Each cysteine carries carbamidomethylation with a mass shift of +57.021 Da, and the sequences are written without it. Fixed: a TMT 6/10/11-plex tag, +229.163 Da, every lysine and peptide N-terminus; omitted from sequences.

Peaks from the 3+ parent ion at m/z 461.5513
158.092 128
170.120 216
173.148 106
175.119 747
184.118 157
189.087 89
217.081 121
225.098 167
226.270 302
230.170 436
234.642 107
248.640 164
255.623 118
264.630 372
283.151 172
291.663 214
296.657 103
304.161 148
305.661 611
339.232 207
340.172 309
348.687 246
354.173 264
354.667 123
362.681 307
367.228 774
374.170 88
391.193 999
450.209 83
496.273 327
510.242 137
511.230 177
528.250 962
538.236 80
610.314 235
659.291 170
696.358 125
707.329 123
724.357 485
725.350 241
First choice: HENNMHSER [firm]
Modifications: only the fixed ones
Molecular formula: C52[13C]4H88N19[15N]O19S
Calculated monoisotopic mass: 1381.6360 Da
Mass error: -2.8 ppm
Explained intensity: 77%
Bond coverage: 8 of 8
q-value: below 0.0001
Source protein: Zinc finger and BTB domain-containing protein 14 (ZBTB14, O43829)
Protein positions: 407-415
Measured neutral mass: 1381.632 Da
Residues whose order the peaks leave open: none
Peak annotations:
158.092 y1-NH3+
175.119 y1+
184.118 b1++
189.087 int(SE-CO)
217.081 int(SE)
225.098 int(HS)
230.170 tag ion
248.640 b2++
255.623 y4-H2O++
264.630 y4++
296.657 b3-H2O++
304.161 y2+
305.661 b3++
339.232 a1+
362.681 b4++
367.228 b1+
374.170 y3-NH3+
391.193 y3+
496.273 b2+
510.242 y4-H2O+
511.230 y4-NH3+
528.250 y4+
610.314 b3+
659.291 y5+
696.358 a4+
707.329 b4-NH3+
724.357 b4+

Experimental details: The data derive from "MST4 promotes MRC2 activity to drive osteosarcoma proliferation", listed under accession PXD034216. In terms of species, the sample is from Homo sapiens. Experimental condition: strain: SaOS-2; material: osteosarcoma cells; tmt mix: MST4 overexpression and empty vector control, three replicates each. Proteolysis was carried out with trypsin. Fragmentation by HCD; spectra measured on Orbitrap Fusion.